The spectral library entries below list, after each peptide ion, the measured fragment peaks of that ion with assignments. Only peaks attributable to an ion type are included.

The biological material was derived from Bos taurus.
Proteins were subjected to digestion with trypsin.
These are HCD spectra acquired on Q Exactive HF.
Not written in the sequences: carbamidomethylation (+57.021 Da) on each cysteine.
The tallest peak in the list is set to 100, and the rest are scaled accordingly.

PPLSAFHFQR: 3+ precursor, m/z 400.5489
[175.119,100] y1+
[303.179,18] y2+
[450.247,74] y3+
[466.265,9] b5+
[503.271,12] y8++
[587.308,38] y4+
[613.342,20] b6+
[734.372,25] y5+
[805.403,18] y6+
[892.444,67] y7+
[1005.534,22] y8+
How sure: very strong

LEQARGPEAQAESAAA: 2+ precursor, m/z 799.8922
[143.081,40] y2-H2O+
[155.082,13] internal-GP
[159.076,38] internal-SA
[161.092,80] y2+
[172.109,8] internal-QA-CO
[173.092,11] internal-EA-CO
[183.077,13] internal-EA-H2O
[200.103,51] internal-QA
[201.087,48] internal-EA
[215.139,36] a2+
[227.103,9] internal-PE
[230.113,41] internal-SAA
[232.130,16] y3+
[240.098,9] internal-EQ-H2O
[243.134,49] b2+
[258.111,11] internal-EQ
[270.108,65] internal-AES-H2O
[271.141,12] internal-AQA
[284.124,12] internal-GPE
[288.119,40] internal-AES
[298.142,8] internal-PEA
[311.134,12] internal-EQA-H2O
[319.162,26] y4+
[329.146,29] internal-EQA
[355.162,8] internal-GPEA
[359.158,22] internal-AESA
[371.194,27] b3+
[400.184,14] internal-EAQA
[430.197,18] y5-H2O+
[442.234,12] b4+
[448.207,12] y5+
[476.747,9] b9++
[540.781,24] b10++
[567.787,7] b11-NH3++
[576.294,36] b11++
[598.330,52] b5+
[640.821,24] b12++
[655.354,16] b6+
[675.327,28] b13-H2O++
[684.336,24] b13++
[710.849,12] b14-H2O++
[881.451,56] b8+
[952.482,71] b9+
[1080.546,100] b10+
[1151.576,57] b11+
[1228.600,10] y13+
[1280.628,54] b12+
[1367.653,15] b13+
[1438.709,11] b14+
How sure: very strong

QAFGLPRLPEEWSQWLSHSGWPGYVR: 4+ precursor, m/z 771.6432
[143.118,22] internal-GL-CO
[159.092,26] imm W
[171.112,17] internal-GL
[175.119,16] y1+
[183.149,32] internal-LP-CO
[199.108,23] internal-PE-CO
[201.124,6] internal-LS
[211.144,32] internal-LP
[216.098,6] internal-SQ
[225.098,8] internal-SH
[227.103,41] internal-PE
[259.092,6] internal-EE
[274.190,4] y2+
[296.165,8] y5++
[322.176,4] internal-LPE-H2O
[340.185,17] internal-LPE
[356.146,34] internal-PEE
[402.175,5] internal-WSQ
[469.231,20] internal-LPEE
[494.270,4] y4+
[529.763,9] y9++
[542.224,11] internal-PEEW
[573.277,14] y10++
[591.325,100] y5+
[629.823,4] y11++
[722.872,4] y12++
[734.345,37] y18+++
[757.317,5] internal-PEEWSQ
[777.393,13] y6+
[786.877,5] y13++
[830.402,18] y14++
[834.427,47] y7+
[914.448,4] y15-H2O++
[921.457,57] y8+
[923.446,27] y15++
[978.950,6] y16-H2O++
[987.970,26] y16++
[1043.480,6] y17-H2O++
[1052.482,35] y17++
[1058.509,18] y9+
[1101.000,12] y18++
[1145.551,35] y10+
[1258.623,10] y11+
[1444.698,6] y12+
How sure: strong

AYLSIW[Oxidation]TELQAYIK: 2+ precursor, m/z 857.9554
[147.113,30] y1+
[159.092,28] imm W
[207.112,66] a2+
[235.108,100] b2+
[260.197,15] y2+
[348.192,27] b3+
[417.211,73] b4-H2O+
[423.260,13] y3+
[435.225,14] b4+
[494.298,17] y4+
[530.296,11] b5-H2O+
[622.358,18] y5+
[735.439,13] y6+
[864.487,10] y7+
[965.543,35] y8+
[1149.600,37] y9-H2O+
[1150.586,23] y9-NH3+
[1167.603,27] y9+
[1280.676,17] y10+
[1367.707,26] y11+
How sure: strong

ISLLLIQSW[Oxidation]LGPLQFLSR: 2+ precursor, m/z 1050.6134
[173.129,3] a2+
[175.119,11] y1+
[183.113,3] b2-H2O+
[199.180,11] internal-LL-CO
[201.123,14] b2+
[216.098,3] internal-QS
[227.175,23] internal-LL
[242.150,7] internal-IQ
[245.127,3] y2-NH3+
[262.151,19] y2+
[296.197,52] b3-H2O+
[311.171,3] internal-IQS-H2O
[314.207,61] b3+
[329.182,4] internal-IQS
[340.259,17] internal-LLL
[355.235,6] internal-LIQ
[375.236,13] y3+
[399.296,19] a4+
[409.281,55] b4-H2O+
[418.172,2] internal-QSW[Oxidation]
[427.292,79] b4+
[442.267,3] internal-LIQS
[453.344,5] internal-LLLI
[468.318,5] internal-LLIQ
[512.381,17] a5+
[522.299,15] y4+
[522.367,33] b5-H2O+
[531.258,3] internal-IQSW[Oxidation]
[540.376,56] b5+
[625.467,3] a6+
[635.450,8] b6-H2O+
[653.459,14] b6+
[781.526,5] b7+
[850.535,3] b8-H2O+
[860.498,38] y7+
[868.553,5] b8+
[900.499,4] y8-NH3+
[917.520,100] y8+
[1030.604,38] y9+
[1052.606,2] b9-H2O+
[1070.631,4] b9+
[1214.667,70] y10-H2O+
[1232.677,27] y10+
[1301.700,10] y11-H2O+
[1319.710,58] y11+
[1429.760,12] y12-H2O+
[1430.751,18] y12-NH3+
[1447.769,65] y12+
[1543.833,5] y13-NH3+
[1560.854,41] y13+
[1656.909,3] y14-NH3+
[1673.938,17] y14+
[1787.006,3] y15+
How sure: strong

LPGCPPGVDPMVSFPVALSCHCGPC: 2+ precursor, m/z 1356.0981
[183.148,9] a2+
[268.165,6] b3+
[276.100,6] y2+
[315.112,27] y3-H2O+
[351.204,20] internal-PPGV
[369.175,8] internal-PGVD
[400.201,20] a4+
[428.200,42] b4+
[466.231,100] internal-PPGVD
[493.156,10] y4+
[525.251,11] b5+
[630.211,24] y5+
[679.320,7] b7+
[778.388,27] b8+
[790.236,13] y6+
[877.278,30] y7+
[893.418,83] b9+
[990.360,9] y8+
[1061.384,19] y9+
[1220.567,8] b12+
[1221.570,8] b12+ isotope
[1257.505,48] y11+
[1404.582,10] y12+
[1454.659,12] b14+
[1455.668,14] b14+ isotope
[1491.612,22] y13+
[1492.614,28] y13+ isotope
[1818.795,43] y16+
[1933.836,9] y17+
How sure: very strong